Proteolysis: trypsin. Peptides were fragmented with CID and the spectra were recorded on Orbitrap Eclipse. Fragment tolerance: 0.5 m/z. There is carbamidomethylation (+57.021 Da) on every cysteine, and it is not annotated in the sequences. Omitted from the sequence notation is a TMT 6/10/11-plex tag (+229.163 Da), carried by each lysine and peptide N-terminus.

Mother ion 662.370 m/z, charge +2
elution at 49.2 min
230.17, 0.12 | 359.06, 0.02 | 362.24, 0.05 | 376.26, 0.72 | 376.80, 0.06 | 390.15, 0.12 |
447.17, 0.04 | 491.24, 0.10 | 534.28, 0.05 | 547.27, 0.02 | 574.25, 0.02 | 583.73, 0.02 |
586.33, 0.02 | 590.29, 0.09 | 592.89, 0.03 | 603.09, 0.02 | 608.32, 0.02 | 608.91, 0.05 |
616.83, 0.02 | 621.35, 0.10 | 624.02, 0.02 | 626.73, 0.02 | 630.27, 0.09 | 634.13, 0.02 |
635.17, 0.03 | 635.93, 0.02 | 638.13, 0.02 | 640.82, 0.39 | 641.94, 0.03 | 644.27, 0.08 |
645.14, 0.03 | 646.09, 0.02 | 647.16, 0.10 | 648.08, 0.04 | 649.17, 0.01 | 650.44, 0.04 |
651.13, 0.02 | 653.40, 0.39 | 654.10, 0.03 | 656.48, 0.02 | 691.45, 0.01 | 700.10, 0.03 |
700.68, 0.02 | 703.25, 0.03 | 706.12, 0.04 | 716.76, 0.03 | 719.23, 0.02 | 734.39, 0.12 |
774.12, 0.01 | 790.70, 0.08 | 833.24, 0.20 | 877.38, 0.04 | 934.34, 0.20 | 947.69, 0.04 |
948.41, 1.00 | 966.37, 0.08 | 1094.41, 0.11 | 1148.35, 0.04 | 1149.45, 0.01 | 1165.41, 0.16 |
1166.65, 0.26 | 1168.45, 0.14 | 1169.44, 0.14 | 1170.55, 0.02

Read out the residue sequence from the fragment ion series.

The precursor ion (m/z 662.370, charge 2+) has a neutral mass of 1322.725 Da.

y ladder, read from the C-terminal end, beginning with water plus a proton (19.018):
y1 376.26: +357.24 = K(+229.16)
y2 491.24: +114.98 = D
y3 590.29: +99.05 = V
y4 703.25: +112.96 = L/I
y6 877.38: +174.13 = tentatively S + S
y7 934.34: +56.96 = G
The last y ion falls 389.39 short of MH+, which corresponds to C(+57.02) with the terminal +229.16

The b series is read from the N-terminus and starts from a proton (1.007):
b1 390.15: +389.14 = C(+57.02) with the terminal +229.16
b2 447.17: +57.02 = G
b3 534.28: +87.11 = S
b4 621.35: +87.07 = S
b5 734.39: +113.04 = L/I
b6 833.24: +98.85 = V
b7 948.41: +115.17 = D
Gap between the last b ion and the whole peptide (MH+, less water): 357.31 = K(+229.16)

Match: CGSSLVDK, calculated mass 1322.727 Da. These steps cannot tell L from I.

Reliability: 99%
Interpreted peaks:
362.24  a1
376.26  y1
390.15  b1
447.17  b2
491.24  y2
534.28  b3
590.29  y3
621.35  b4
653.40  parent-H2O(2+)
703.25  y4
734.39  b5
833.24  b6
877.38  y6
934.34  y7
948.41  b7